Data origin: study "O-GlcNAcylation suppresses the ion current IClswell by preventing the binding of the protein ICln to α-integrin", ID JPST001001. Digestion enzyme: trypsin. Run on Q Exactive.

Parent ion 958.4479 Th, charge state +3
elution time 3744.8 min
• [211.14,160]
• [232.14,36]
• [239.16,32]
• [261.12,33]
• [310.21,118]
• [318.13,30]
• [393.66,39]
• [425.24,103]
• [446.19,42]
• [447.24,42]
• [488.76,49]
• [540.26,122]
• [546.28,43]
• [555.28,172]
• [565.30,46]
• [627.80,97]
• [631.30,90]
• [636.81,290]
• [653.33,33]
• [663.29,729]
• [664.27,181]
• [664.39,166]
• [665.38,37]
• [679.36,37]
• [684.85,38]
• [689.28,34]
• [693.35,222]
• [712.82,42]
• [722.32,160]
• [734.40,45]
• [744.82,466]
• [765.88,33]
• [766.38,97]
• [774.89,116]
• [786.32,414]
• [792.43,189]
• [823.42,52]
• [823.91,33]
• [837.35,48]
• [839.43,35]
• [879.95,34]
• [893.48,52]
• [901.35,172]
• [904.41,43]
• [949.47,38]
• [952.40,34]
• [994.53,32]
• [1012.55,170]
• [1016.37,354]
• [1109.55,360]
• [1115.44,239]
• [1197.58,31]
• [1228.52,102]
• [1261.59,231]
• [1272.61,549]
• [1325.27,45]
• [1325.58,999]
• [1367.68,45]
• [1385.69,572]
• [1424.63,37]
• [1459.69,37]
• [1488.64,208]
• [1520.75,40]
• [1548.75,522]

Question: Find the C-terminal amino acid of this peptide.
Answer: R, that is, arginine.

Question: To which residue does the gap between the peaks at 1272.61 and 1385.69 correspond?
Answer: The gap equals 113.08 and corresponds to leucine or isoleucine (L/I), which has a residue mass of 113.08.

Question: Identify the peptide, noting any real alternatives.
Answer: HGGLSLVQTTDYIYPIVDDPYM[+15.9949]M[+15.9949]GR (almost certain)

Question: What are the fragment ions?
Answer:
- 232.14: y2
- 689.28: y5
- 786.32: y6
- 393.66: y6++
- 901.35: y7
- 1016.37: y8
- 1115.44: y9
- 1228.52: y10
- 1325.58: y11
- 663.29: y11++
- 1488.64: y12
- 744.82: y12++
- 565.30: b6
- 792.43: b8
- 893.48: b9
- 447.24: b9++
- 994.53: b10
- 1109.55: b11
- 555.28: b11++
- 1272.61: b12
- 636.81: b12++
- 1385.69: b13
- 693.35: b13++
- 1548.75: b14
- 774.89: b14++
- 823.42: b15++
- 879.95: b16++
- 722.32: y6-CH4SO
- 837.35: y7-CH4SO
- 1261.59: y11-CH4SO
- 631.30: y11-CH4SO++
- 712.82: y12-CH4SO++
- 488.76: b10-H2O++
- 546.28: b11-H2O++
- 627.80: b12-H2O++
- 1367.68: b13-H2O
- 765.88: b14-H2O++
- 766.38: b14-NH3++
- 211.14: PI internal
- 261.12: YP internal
- 310.21: PIV internal
- 318.13: TTD internal
- 425.24: PIVD internal
- 446.19: QTTD internal
- 540.26: PIVDD internal